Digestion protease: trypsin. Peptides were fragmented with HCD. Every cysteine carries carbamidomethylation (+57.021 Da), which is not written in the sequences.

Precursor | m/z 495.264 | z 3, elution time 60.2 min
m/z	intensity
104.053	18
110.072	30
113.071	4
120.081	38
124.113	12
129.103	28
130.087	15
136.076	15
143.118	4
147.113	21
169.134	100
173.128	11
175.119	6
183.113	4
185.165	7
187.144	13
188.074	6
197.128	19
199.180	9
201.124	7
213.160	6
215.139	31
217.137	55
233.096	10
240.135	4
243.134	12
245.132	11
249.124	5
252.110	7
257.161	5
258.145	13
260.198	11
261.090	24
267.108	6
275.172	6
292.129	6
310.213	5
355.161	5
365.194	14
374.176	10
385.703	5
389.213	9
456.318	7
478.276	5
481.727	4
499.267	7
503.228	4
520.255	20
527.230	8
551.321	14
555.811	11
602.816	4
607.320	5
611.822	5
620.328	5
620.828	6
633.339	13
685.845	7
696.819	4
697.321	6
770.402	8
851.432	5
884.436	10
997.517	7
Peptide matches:
* LMELLNHIMNQK 0.99
Modifications: none
Calculated monoisotopic mass: 1482.7687 Da
Cleavages seen: 11 of 11
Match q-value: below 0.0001
Order taken from the database: none
Annotation: 147.113 is y1, 275.172 is y2, 389.213 is y3, 520.255 is y4, 633.339 is y5, 770.402 is y6, 385.703 is y6^2, 884.436 is y7, 997.517 is y8, 499.267 is y8^2, 555.811 is y9^2, 620.328 is y10^2, 685.845 is y11^2, 245.132 is b2, 374.176 is b3, 851.432 is b7, 129.103 is y1-H2O, 130.087 is y1-NH3, 257.161 is y2-H2O, 258.145 is y2-NH3, 503.228 is y4-NH3, 611.822 is y10-NH3^2, 217.137 is a2, 365.194 is internal LNH, 478.276 is internal LLNH, 104.053 is imm. M, 110.072 is imm. H, 620.828 is y10^2 13C